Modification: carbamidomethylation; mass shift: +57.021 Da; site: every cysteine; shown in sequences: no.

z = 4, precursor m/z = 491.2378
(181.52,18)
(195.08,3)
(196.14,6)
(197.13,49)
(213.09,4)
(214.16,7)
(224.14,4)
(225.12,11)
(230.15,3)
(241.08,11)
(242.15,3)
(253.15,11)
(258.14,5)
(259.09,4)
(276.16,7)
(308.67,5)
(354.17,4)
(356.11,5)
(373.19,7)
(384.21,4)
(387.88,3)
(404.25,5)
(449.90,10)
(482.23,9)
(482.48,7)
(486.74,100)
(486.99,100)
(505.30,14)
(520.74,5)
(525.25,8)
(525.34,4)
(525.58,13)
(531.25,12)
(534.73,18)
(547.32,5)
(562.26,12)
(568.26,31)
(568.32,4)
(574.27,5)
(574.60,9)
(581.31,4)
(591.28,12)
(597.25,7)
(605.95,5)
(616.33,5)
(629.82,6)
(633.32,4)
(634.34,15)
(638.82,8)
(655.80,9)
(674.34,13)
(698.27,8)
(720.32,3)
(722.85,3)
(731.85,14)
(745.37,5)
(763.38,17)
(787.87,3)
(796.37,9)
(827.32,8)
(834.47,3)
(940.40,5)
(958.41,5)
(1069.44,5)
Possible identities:
1) QLEEDADREIEETKEK: high, 99%
Chemical formula: C80H132N22O35; Protein: Uncharacterized protein (CHLRE_04g217914v5, A0A2K3DTF4); Residues: 830-845; Stretches of unproven order: Q1-L2, R8-I10
Matched peaks: y2+ (276.16); y3+ (404.25); y4+ (505.30); y4++ (253.15); y5+ (634.34); y6+ (763.38); y9++ (581.31); y9+++ (387.88); y10++ (638.82); y11++ (674.34); y11+++ (449.90); y12++ (731.85); y13++ (796.37); y13+++ (531.25); y14+++ (574.27); b2+ (242.15); b15+++ (605.95); y2-H2O+ (258.14); y5-H2O+ (616.33); y5-H2O++ (308.67); y6-H2O+ (745.37); y6-H2O++ (373.19); y10-H2O++ (629.82); y12-H2O++ (722.85); y13-NH3++ (787.87); b2-H2O+ (224.14); b2-NH3+ (225.12); b3-NH3+ (354.17); b5-H2O+ (597.25); b8-NH3+ (940.40); b9-NH3+ (1069.44); b9-H2O++ (534.73); b10-H2O++ (591.28); b11-H2O++ (655.80); b12-H2O++ (720.32); a2+ (214.16); precursor-H2O++++ (486.74); precursor-NH3++++ (486.99); TK internal (230.15); EE-H2O internal (241.08); EE internal (259.09); y14+++ 13C (574.60)

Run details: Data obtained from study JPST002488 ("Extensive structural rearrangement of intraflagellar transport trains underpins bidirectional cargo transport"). In terms of species, the sample is from Chlamydomonas reinhardtii. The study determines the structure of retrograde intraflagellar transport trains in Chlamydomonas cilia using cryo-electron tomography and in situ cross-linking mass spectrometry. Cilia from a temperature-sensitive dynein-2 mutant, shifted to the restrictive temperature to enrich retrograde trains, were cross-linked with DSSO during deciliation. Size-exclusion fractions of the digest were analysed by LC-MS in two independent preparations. Cleaved with trypsin. Source instrument: Orbitrap Eclipse.